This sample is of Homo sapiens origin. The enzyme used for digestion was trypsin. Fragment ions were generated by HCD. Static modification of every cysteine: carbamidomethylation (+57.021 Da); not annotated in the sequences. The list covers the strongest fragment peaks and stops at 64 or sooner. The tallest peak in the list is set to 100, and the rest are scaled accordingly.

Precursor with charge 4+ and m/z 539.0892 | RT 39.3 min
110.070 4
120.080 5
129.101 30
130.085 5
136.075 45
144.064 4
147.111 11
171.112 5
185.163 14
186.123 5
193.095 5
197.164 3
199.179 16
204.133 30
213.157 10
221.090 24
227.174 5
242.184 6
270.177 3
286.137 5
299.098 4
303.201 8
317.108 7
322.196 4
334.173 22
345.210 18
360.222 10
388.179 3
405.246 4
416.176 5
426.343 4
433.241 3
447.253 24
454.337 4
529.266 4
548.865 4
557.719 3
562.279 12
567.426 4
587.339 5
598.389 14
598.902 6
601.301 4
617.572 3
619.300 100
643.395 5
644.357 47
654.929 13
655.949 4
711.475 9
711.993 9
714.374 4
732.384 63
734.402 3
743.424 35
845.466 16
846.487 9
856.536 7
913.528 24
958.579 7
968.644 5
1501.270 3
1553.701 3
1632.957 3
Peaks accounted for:
129.10 y1-H2O
130.09 y1-NH3
144.06 b1
147.11 y1
171.11 LG internal
185.16 VL-CO internal
186.12 y2-H2O
199.18 LL-CO internal
204.13 y2
213.16 VL internal
227.17 LL internal
242.18 LK internal
286.14 LGD internal
303.20 y3
317.11 GDSG internal
322.20 b5++
360.22 y4
447.25 y5
454.34 KVLL internal
548.87 b9++
562.28 y6
598.39 b10++
619.30 y7
654.93 b11++
711.48 b12++
714.37 y8-H2O
732.38 y8
845.47 y9
Proposed sequence: (+42.01)-TSRKKVLLKVIILGDSGVGK, probability 0.99
Mods: acetylation on the N-terminus
Molecular formula: C97H177N27O27
Theoretical neutral mass: 2152.3307 Da
Bond coverage: 13 of 19
Source protein: Ras-related protein Rab-7a (RAB7A, P51149)
Position in protein: 2-21
Organism: Homo sapiens
Precursor neutral mass: 2152.328 Da